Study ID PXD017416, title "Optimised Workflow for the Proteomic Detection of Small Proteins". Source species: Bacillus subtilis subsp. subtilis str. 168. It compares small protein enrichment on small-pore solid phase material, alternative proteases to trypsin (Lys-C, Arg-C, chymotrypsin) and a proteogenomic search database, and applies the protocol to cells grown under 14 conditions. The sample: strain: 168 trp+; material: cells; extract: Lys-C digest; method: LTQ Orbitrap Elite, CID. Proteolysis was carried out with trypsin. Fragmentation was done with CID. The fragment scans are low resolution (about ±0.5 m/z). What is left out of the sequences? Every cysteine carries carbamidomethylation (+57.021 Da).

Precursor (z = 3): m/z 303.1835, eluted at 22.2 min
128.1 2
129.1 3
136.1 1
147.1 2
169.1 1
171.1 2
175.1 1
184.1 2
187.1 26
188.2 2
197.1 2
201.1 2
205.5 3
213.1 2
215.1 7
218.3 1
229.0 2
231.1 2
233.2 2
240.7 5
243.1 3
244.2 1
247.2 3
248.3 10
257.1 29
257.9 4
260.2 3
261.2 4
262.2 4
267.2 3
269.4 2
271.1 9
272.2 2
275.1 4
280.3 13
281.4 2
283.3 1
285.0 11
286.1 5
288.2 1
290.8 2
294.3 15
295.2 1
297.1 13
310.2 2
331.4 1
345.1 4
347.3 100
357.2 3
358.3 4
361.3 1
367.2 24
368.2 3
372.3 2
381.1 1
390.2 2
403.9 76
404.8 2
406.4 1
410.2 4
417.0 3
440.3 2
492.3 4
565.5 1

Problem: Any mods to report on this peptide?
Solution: No.

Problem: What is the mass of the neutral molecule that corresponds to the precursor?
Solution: Computed: 906.529 Da. Method: (m/z − 1.00728) × 3.

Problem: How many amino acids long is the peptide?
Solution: Its length is 8 residues.

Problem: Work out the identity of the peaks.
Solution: 367.2 (y3) | 240.7 (y4++) | 347.3 (y6++) | 403.9 (y7++) | 215.1 (b2) | 271.1 (b5++) | 187.1 (a2) | 297.1 (precursor-H2O+++) | 368.2 (y3 13C)

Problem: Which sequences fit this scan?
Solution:
  TIRGLGYK	almost certain